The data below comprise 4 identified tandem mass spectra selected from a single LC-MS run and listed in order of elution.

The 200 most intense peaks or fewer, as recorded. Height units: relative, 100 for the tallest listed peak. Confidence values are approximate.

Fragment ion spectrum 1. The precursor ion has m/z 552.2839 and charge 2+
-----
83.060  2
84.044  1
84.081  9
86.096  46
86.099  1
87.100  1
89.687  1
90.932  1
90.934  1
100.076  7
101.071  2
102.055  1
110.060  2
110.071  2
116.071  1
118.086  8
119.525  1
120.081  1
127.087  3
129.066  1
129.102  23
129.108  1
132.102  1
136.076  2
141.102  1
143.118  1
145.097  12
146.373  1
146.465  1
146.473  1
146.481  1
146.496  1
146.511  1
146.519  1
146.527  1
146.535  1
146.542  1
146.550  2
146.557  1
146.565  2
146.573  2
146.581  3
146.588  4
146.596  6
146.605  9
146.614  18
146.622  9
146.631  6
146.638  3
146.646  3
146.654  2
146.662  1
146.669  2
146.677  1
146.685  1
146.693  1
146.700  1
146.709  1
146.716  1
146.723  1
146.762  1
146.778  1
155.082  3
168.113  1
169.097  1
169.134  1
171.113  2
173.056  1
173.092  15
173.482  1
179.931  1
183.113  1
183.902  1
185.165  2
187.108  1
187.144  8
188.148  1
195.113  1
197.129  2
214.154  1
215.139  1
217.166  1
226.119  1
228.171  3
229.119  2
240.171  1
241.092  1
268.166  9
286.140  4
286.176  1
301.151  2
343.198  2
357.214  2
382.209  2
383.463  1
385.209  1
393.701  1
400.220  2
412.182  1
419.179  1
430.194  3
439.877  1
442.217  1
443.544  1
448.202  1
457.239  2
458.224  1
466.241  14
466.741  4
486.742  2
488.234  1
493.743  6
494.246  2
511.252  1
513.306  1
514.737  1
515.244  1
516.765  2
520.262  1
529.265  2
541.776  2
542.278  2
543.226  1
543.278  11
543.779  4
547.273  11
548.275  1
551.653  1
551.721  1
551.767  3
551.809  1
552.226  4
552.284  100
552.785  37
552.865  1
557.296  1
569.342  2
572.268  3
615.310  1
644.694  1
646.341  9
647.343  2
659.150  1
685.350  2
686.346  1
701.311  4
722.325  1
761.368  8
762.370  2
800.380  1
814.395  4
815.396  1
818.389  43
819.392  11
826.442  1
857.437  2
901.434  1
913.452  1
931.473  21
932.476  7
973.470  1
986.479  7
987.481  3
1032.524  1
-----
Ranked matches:
  ATIGDVKGDEV, 0.99
Fragment assignments: 84.044 [imm. E-18], 84.081 [imm. K-17], 86.096 [imm. L/I], 87.100 [imm. L/I M+1], 100.076 [y1-18], 102.055 [imm. E], 118.086 [y1], 143.118 [int(IG-28)], 145.097 [a2], 155.082 [b2-18], 171.113 [int(IG)], 173.056 [int(GD)], 173.092 [b2], 187.144 [int(TI-28)], 188.148 [int(TI-28) M+1], 197.129 [int(TI-18)], 215.139 [int(TI)], 228.171 [int(VK)], 229.119 [y2-18], 268.166 [b3-18], 286.140 [int(IGD)], 286.176 [b3], 301.151 [int(KGD)], 343.198 [b4], 385.209 [int(IGDV)], 400.220 [int(GDVK)], 419.179 [y4], 430.194 [int(KGDE)], 457.239 [y9-18^2], 458.224 [b5], 466.241 [y9^2], 466.741 [y9^2 M+1], 493.743 [b10^2], 494.246 [b10^2 M+1], 516.765 [y10^2], 529.265 [y5-18], 543.278 [parent-18^2], 543.779 [parent-18^2 M+1], 547.273 [y5], 548.275 [y5 M+1], 552.284 [parent^2], 552.785 [parent^2 M+1], 557.296 [b6], 646.341 [y6], 647.343 [y6 M+1], 761.368 [y7], 762.370 [y7 M+1], 800.380 [y8-18], 818.389 [y8], 819.392 [y8 M+1], 857.437 [b9], 931.473 [y9], 932.476 [y9 M+1], 986.479 [b10], 987.481 [b10 M+1], 1032.524 [y10]

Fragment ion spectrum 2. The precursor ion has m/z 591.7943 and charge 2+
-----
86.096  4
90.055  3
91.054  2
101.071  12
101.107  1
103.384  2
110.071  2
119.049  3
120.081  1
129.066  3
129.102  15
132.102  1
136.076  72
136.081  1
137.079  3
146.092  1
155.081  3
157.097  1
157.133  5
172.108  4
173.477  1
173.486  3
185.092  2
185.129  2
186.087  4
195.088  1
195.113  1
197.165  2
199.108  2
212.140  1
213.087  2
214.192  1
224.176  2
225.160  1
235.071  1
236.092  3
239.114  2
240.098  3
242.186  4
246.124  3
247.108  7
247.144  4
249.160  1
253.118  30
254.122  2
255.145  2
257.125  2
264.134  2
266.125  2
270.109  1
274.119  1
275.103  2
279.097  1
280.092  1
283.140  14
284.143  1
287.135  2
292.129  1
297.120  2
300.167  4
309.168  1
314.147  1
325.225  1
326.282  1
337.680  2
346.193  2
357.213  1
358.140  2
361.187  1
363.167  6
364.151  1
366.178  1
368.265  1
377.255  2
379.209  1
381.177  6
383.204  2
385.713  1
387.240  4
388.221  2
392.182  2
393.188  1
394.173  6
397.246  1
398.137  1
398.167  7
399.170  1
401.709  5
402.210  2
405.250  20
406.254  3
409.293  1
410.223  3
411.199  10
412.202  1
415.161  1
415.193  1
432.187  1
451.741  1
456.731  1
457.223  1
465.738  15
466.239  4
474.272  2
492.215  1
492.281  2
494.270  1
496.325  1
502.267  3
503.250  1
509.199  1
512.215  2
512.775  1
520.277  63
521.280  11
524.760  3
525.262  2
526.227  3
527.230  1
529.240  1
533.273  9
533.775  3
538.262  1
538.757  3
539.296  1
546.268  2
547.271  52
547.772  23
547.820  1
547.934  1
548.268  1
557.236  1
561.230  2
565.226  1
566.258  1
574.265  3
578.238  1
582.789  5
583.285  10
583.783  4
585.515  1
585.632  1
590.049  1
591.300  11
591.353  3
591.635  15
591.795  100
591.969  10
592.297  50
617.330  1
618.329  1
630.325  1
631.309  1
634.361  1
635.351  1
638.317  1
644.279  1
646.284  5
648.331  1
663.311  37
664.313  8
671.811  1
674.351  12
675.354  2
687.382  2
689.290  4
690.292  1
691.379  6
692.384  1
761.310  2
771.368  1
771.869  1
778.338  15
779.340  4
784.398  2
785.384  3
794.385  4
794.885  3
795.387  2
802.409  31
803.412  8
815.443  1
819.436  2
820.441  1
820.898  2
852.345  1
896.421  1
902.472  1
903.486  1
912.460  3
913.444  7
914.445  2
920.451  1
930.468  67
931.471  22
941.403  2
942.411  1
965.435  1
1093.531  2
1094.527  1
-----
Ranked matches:
  KLYDPGQQYA, 0.99
Fragment assignments: 86.096 [imm. L/I], 90.055 [y1], 101.071 [imm. Q], 101.107 [a1], 136.076 [imm. Y], 137.079 [imm. Y M+1], 155.081 [int(PG)], 185.092 [int(DP-28)], 186.087 [int(GQ)], 213.087 [int(DP)], 214.192 [a2], 224.176 [b2-18], 225.160 [b2-17], 242.186 [b2], 253.118 [y2], 254.122 [y2 M+1], 257.125 [int(QQ)], 264.134 [int(QY-28)], 270.109 [int(DPG)], 279.097 [int(YD)], 283.140 [int(PGQ)], 284.143 [int(PGQ) M+1], 292.129 [int(QY)], 300.167 [b5-18^2], 309.168 [b5^2], 314.147 [int(GQQ)], 337.680 [b6^2], 363.167 [y3-18], 364.151 [y3-17], 377.255 [a3], 381.177 [y3], 387.240 [b3-18], 388.221 [b3-17], 392.182 [int(LYD)], 393.188 [int(LYD) M+1], 398.167 [int(DPGQ)], 399.170 [int(DPGQ) M+1], 401.709 [b7^2], 402.210 [b7^2 M+1], 405.250 [b3], 406.254 [b3 M+1], 411.199 [int(PGQQ)], 412.202 [int(PGQQ) M+1], 456.731 [b8-18^2], 457.223 [b8-17^2], 465.738 [b8^2], 466.239 [b8^2 M+1], 492.215 [y4-17], 492.281 [a4], 502.267 [b4-18], 503.250 [b4-17], 520.277 [b4], 521.280 [b4 M+1], 538.262 [b9-18^2], 538.757 [b9-17^2], 547.271 [b9^2], 547.772 [b9^2 M+1], 548.268 [b9^2 M+2], 566.258 [y5], 574.265 [int(PGQQY)], 582.789 [parent-18^2], 583.285 [parent-17^2], 583.783 [parent-17^2 M+1], 591.795 [parent^2], 592.297 [parent^2 M+1], 617.330 [b5], 618.329 [b5 M+1], 646.284 [y6-17], 663.311 [y6], 664.313 [y6 M+1], 674.351 [b6], 675.354 [b6 M+1], 761.310 [y7-17], 778.338 [y7], 779.340 [y7 M+1], 784.398 [b7-18], 785.384 [b7-17], 802.409 [b7], 803.412 [b7 M+1], 902.472 [a8], 912.460 [b8-18], 913.444 [b8-17], 914.445 [b8-17 M+1], 930.468 [b8], 931.471 [b8 M+1], 941.403 [y8], 942.411 [y8 M+1], 1093.531 [b9], 1094.527 [b9 M+1]

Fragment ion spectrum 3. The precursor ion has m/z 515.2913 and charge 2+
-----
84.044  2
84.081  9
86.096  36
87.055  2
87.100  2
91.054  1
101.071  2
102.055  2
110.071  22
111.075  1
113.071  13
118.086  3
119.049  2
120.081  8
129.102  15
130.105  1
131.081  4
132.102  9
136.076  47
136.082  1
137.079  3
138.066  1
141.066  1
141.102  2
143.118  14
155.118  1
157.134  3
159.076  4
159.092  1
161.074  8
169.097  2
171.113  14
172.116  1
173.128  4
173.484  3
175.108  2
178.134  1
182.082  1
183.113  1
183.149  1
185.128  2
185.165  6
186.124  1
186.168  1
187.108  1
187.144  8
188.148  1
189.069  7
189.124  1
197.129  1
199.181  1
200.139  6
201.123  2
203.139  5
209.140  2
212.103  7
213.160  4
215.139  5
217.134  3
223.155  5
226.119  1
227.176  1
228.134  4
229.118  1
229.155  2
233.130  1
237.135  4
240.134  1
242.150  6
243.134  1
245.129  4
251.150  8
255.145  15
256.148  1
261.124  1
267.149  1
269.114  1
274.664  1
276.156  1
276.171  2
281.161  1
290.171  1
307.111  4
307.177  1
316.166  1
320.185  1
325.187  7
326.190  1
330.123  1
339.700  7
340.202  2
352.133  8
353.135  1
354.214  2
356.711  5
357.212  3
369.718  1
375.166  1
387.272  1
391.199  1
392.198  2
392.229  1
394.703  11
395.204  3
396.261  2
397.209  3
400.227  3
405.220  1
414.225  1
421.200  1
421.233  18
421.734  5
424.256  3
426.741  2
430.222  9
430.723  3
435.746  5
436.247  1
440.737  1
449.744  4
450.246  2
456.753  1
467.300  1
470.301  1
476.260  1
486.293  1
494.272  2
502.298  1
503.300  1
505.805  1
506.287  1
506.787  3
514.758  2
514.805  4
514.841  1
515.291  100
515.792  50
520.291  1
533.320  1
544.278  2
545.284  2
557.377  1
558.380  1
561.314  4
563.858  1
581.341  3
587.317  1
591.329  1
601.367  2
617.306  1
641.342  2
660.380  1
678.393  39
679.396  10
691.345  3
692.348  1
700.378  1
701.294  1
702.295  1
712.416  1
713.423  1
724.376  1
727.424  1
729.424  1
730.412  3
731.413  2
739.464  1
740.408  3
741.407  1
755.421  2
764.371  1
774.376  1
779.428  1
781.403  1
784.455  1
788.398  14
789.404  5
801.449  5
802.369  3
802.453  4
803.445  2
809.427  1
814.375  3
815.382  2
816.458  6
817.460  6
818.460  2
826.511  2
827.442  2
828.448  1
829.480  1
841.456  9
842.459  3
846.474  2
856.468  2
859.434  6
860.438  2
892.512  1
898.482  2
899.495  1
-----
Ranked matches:
  HLKDFVSAL, 0.99
Fragment assignments: 84.081 [imm. K-17], 86.096 [imm. L/I], 87.100 [imm. L/I M+1], 110.071 [imm. H], 111.075 [imm. H M+1], 120.081 [imm. F], 132.102 [y1], 185.128 [y2-18], 203.139 [y2], 223.155 [a2], 251.150 [b2], 290.171 [y3], 405.220 [b7-18^2], 414.225 [b7^2], 440.737 [b8-18^2], 449.744 [b8^2], 450.246 [b8^2 M+1], 476.260 [b4-18], 494.272 [b4], 506.287 [parent-18^2], 515.291 [parent^2], 515.792 [parent^2 M+1], 641.342 [b5], 712.416 [a6], 740.408 [b6], 741.407 [b6 M+1], 779.428 [y7], 809.427 [b7-18], 827.442 [b7], 828.448 [b7 M+1], 892.512 [y8], 898.482 [b8]
Likely interfering peptide: GMYPNLVHV [z=2] - 118.086 [y1], 189.069 [b2], 255.145 [y2], 352.133 [b3], 354.214 [y3], 467.300 [y4], 581.341 [y5], 678.393 [y6], 841.456 [y7]

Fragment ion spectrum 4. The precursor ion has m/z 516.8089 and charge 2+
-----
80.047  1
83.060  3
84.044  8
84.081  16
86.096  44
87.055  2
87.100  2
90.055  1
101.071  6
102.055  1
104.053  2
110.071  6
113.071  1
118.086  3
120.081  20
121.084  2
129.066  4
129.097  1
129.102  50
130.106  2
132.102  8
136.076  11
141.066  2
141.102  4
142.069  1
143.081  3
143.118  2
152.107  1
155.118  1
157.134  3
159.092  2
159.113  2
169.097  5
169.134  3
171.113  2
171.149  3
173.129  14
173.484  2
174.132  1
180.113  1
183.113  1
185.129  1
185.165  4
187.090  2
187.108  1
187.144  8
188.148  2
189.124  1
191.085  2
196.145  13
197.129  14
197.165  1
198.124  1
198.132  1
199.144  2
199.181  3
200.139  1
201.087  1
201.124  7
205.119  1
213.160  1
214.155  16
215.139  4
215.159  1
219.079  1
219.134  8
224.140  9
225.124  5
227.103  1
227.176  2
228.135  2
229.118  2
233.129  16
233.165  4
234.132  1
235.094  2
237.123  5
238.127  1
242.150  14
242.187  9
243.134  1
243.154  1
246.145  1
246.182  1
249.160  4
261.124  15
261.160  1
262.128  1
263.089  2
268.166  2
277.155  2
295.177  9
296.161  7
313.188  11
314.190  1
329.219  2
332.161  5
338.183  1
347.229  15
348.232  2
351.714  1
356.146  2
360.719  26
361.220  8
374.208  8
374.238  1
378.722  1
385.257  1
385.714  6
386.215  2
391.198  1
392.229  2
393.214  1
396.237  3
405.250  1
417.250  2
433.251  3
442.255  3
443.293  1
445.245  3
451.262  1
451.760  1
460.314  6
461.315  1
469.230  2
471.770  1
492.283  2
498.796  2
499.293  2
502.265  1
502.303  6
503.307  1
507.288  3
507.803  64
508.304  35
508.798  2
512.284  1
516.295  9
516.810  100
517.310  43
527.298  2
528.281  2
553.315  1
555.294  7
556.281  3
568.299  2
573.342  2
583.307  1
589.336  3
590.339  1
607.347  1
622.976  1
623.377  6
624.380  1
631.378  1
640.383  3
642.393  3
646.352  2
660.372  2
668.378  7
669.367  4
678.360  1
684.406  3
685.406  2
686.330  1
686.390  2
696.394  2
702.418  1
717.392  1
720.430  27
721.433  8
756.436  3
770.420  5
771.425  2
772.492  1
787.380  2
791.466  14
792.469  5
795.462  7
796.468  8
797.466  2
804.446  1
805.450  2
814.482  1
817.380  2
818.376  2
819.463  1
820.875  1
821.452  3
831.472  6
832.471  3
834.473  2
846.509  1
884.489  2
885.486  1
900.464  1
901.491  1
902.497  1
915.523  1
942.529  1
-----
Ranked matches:
  QLAPYLKSL, 0.99
Fragment assignments: 84.044 [imm. Q-17], 84.081 [imm. K-17], 86.096 [imm. L/I], 87.100 [imm. L/I M+1], 101.071 [a1], 132.102 [y1], 136.076 [imm. Y], 141.102 [int(AP-28)], 157.134 [int(LA-28)], 169.097 [int(AP)], 185.129 [int(LA)], 201.124 [y2-18], 214.155 [a2], 215.159 [a2 M+1], 219.134 [y2], 224.140 [b2-18], 225.124 [b2-17], 233.129 [int(PY-28)], 234.132 [int(PY-28) M+1], 242.150 [b2], 242.187 [int(LK)], 243.154 [b2 M+1], 261.124 [int(PY)], 262.128 [int(PY) M+1], 295.177 [b3-18], 296.161 [b3-17], 313.188 [b3], 314.190 [b3 M+1], 329.219 [y3-18], 332.161 [int(APY)], 347.229 [y3], 348.232 [y3 M+1], 351.714 [y6-18^2], 360.719 [y6^2], 361.220 [y6^2 M+1], 374.208 [int(PYL)], 392.229 [b4-18], 393.214 [b4-17], 396.237 [y7^2], 405.250 [int(YLK)], 442.255 [b8-18^2], 445.245 [int(LAPY)], 451.262 [b8^2], 451.760 [b8^2 M+1], 460.314 [y4], 461.315 [y4 M+1], 492.283 [int(YLKS)], 502.303 [int(PYLK)], 503.307 [int(PYLK) M+1], 507.803 [parent-18^2], 508.304 [parent-18^2 M+1], 516.810 [parent^2], 517.310 [parent^2 M+1], 555.294 [b5-18], 556.281 [b5-17], 589.336 [int(PYLKS)], 590.339 [int(PYLKS) M+1], 623.377 [y5], 624.380 [y5 M+1], 668.378 [b6-18], 669.367 [b6-17], 686.390 [b6], 702.418 [y6-18], 720.430 [y6], 721.433 [y6 M+1], 791.466 [y7], 792.469 [y7 M+1], 796.468 [b7-18], 797.466 [b7-18 M+1], 814.482 [b7], 884.489 [b8-17], 885.486 [b8-17 M+1]
Likely interfering peptide: YLNPGSIRL [z=2] - 277.155 [b2], 391.198 [b3], 642.393 [y6], 756.436 [y7], 901.491 [b8]

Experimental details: The sample under study is from Homo sapiens. The sample: run type: fraction series; strain: SK-N-MC expressing HLA-A*02:01; material: cells; health: Ewing sarcoma; treatment: interferon gamma; dose: 100 IU/mL; time: 24 h; extract: HLA class I peptides (bb7.2 immunoprecipitation); fraction: 3. The peptides under study were measured in the absence of a protease digestion step. Measured on Orbitrap Fusion (HCD).